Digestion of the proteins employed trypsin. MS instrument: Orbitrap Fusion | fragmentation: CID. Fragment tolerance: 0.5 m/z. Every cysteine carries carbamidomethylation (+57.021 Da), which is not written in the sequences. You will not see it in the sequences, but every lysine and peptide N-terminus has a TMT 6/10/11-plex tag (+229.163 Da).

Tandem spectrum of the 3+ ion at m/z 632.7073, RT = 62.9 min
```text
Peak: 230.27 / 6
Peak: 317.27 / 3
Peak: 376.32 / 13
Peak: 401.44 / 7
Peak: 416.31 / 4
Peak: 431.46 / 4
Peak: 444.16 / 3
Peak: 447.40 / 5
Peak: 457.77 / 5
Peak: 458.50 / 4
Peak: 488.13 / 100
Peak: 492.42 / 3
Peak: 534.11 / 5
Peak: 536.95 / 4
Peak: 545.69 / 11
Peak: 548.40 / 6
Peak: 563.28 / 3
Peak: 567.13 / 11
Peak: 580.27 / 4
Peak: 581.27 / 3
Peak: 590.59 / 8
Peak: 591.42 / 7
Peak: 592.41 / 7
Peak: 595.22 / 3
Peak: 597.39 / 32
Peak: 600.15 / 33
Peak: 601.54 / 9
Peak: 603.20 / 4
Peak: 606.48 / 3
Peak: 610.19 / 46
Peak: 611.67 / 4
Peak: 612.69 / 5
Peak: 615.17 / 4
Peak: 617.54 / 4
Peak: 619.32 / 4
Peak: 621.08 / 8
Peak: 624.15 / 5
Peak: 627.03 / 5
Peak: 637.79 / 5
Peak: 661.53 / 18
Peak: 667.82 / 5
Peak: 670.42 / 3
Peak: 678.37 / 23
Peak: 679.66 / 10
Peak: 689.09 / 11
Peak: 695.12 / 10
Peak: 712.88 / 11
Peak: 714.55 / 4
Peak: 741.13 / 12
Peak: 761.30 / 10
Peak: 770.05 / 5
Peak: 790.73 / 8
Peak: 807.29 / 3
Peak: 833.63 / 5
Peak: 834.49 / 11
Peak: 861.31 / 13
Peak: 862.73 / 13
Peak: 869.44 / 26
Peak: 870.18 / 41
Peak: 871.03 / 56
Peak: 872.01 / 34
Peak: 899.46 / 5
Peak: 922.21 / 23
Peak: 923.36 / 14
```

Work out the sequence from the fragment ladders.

Precursor m/z = 632.7073, charge = 3+, neutral mass = 1895.100 Da.

The b series is read from the N-terminus and starts from a proton (1.007):
b1 317.27: +316.26 = S with the terminal +229.16
b2 416.31: +99.04 = V
b3 563.28: +146.97 = F
b4 678.37: +115.09 = D
b5 807.29: +128.92 = E
b6 922.21: +114.92 = D
Subtract the last b ion from the whole peptide (MH+, less water): 955.89 = a gap (residues unknown)

These singly charged ions give only part of the sequence: SVFDED(955.89 Da).

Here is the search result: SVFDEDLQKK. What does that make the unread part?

955.89: LQK[TMT6plex]K[TMT6plex], 955.658 by calculation
Calculated mass 1895.097 Da; observed 1895.100 Da.

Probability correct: 99%
Fragment annotation: 317.27 [b1], 376.32 [y1], 416.31 [b2], 545.69 [y5 2+], 563.28 [b3], 610.19 [y6 2+], 678.37 [b4], 741.13 [y8 2+], 761.30 [b9 2+], 790.73 [y9 2+], 807.29 [b5], 861.31 [y3], 922.21 [b6], 923.36 [b6 isotope]